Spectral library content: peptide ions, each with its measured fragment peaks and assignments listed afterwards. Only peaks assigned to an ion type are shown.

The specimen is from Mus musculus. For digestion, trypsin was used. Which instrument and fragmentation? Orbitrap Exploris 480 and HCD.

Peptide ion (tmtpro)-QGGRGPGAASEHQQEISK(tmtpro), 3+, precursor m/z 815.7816
305.216 27 whole tag
433.277 22 b1
451.324 45 y1
538.356 100 y2
587.336 23 y7++
636.840 42 b11++
651.441 61 y3
703.422 20 b4
705.369 81 b12++
769.399 65 b13++
780.486 47 y4
810.107 62 precursor-NH3+++
833.429 46 b14++
889.439 39 b15-NH3++
897.949 86 b15++
908.544 54 y5
954.493 21 b16++
998.514 24 y17-NH3++
1036.608 17 y6
1244.678 19 a11
1272.669 41 b11
1409.732 34 b12
Confidence: near certain

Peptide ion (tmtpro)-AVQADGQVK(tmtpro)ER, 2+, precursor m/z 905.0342
175.120 16 y1
305.216 10 whole tag
348.259 10 a1
376.254 36 b1
475.323 19 b2
510.813 13 y6++
603.383 12 b3
719.441 5 y3-NH3
736.468 5 y3
789.448 28 b5
896.029 5 precursor-H2O++
896.522 27 precursor-NH3++
974.528 5 b7
1003.593 8 y6-NH3
1020.619 100 y6
1135.647 10 y7
1206.685 18 y8
1317.719 6 y9-NH3
1334.744 20 y9
1433.814 21 y10
Confidence: near certain

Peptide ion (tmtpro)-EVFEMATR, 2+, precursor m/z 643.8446
120.081 24 imm(F)
158.093 19 y1-NH3
175.120 97 y1
259.142 25 y2-NH3
276.168 20 y2
330.180 19 y3-NH3
347.206 13 y3
376.189 20 internal VFE
434.260 41 b1
461.220 12 y4-NH3
478.247 98 y4
533.329 45 b2
607.290 11 y5
680.398 38 b3
754.360 28 y6
781.448 16 a4
809.443 100 b4
853.429 63 y7
940.485 35 b5
1011.526 16 b6
Confidence: near certain

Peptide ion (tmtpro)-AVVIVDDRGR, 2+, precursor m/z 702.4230
232.142 37 y2
348.259 13 a1
371.217 15 y3-NH3
376.254 49 b1
388.244 74 y3
475.323 41 b2
485.261 20 y4-H2O
486.245 25 y4-NH3
503.272 43 y4
574.392 45 b3
615.366 20 b9++
687.477 31 b4
693.417 100 precursor-H2O++
901.573 32 b6
1016.601 20 b7
1212.696 25 b9-NH3
Confidence: near certain

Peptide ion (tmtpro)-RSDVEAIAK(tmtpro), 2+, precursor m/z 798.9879
305.216 20 whole tag
451.323 37 y1
461.318 20 b1
522.360 35 y2
646.352 18 b3-NH3
663.378 100 b3
790.475 69 precursor-NH3++
891.490 42 b5
934.596 26 y6
945.503 22 b6-NH3
962.529 17 b6
1047.619 22 a7
1075.617 19 b7
1118.652 19 y8-H2O
1146.652 38 b8
Confidence: near certain